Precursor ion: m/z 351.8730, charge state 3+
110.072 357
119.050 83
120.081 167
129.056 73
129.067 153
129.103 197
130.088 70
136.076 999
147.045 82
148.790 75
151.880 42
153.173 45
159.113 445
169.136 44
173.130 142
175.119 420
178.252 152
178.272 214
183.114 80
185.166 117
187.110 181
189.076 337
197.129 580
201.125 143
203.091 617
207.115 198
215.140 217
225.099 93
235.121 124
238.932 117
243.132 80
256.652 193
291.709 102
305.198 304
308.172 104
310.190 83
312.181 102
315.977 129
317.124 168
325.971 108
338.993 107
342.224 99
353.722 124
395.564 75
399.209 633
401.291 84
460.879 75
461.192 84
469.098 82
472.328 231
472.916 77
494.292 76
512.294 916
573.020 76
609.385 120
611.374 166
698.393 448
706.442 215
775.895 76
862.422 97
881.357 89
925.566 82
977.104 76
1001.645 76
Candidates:
1. EILSVLSHR (0.99)
Modified residues: none; Formula: C46H80N14O14; Monoisotopic mass: 1052.5978 Da; Precursor error: -0.6 ppm; Explained intensity: 30%; Bonds covered: 7 of 8; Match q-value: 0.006; Protein's organism: Homo sapiens
Ion assignments: 110.072 [H immonium], 175.119 [y1], 215.140 [a2], 243.132 [b2], 256.652 [y4++], 312.181 [y2], 399.209 [y3], 494.292 [y4-H2O], 512.294 [y4], 611.374 [y5], 698.393 [y6]

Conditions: The sample under study is from Homo sapiens. The sample: clinical group: acute myeloid leukemia; extract: HLA-bound peptides (immunoprecipitation). These are peptides measured without any protease digest. How were the ions fragmented? By HCD.